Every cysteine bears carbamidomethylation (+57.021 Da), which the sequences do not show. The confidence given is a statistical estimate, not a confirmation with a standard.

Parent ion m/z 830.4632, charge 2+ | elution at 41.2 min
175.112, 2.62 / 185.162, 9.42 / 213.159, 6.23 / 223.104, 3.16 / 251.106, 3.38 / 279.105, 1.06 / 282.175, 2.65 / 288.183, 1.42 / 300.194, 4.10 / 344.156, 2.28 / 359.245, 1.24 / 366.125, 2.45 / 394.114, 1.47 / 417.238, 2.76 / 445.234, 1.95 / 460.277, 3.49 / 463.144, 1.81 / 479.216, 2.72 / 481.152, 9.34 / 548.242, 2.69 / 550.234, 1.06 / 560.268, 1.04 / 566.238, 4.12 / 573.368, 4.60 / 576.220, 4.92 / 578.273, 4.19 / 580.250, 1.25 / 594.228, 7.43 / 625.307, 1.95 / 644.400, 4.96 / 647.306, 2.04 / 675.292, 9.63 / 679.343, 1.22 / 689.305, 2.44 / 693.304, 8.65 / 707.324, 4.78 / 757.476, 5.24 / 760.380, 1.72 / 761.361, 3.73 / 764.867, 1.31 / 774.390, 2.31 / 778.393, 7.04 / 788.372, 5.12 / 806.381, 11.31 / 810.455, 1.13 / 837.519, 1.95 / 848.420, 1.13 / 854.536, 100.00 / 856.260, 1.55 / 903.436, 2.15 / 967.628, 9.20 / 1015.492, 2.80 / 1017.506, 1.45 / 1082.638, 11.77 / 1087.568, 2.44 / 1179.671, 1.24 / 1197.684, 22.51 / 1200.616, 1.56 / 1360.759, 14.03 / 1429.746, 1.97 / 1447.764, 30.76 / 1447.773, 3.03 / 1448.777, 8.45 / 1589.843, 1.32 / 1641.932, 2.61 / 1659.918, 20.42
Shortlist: {"VLSYDDIPLALTALR": "high"}
Formula: C76H126N18O23 | Precursor mass error: -7.5 ppm | Matched intensity: 73% | Bonds covered: 12 of 14 | Precursor neutral mass: 1658.912 Da | Residues the ladder does not order: V1-L2, A13-L14
Annotated peaks: y1 (175.11), a2 (185.16), b2 (213.16), b3-18 (282.18), b3 (300.19), y3 (359.25), internal SYD (366.13), b4-18 (445.23), y4 (460.28), internal LSYD (479.22), internal SYDD (481.15), b5-18 (560.27), y5 (573.37), b5 (578.27), y6 (644.40), b6-18 (675.29), b6 (693.30), y7 (757.48), a7 (778.39), b7-18 (788.37), b7 (806.38), y8-17 (837.52), y8 (854.54), b8 (903.44), y9 (967.63), y10 (1082.64), b10 (1087.57), y11-18 (1179.67), y11 (1197.68), b11 (1200.62), y12 (1360.76), y13-18 (1429.75), y13 (1447.77), parent (1659.92)

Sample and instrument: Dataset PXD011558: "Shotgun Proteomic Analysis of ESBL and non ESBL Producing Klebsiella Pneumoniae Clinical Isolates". Biological source: Klebsiella pneumoniae subsp. pneumoniae KP5-1. The enzyme used for digestion was trypsin. The data come from TripleTOF 5600.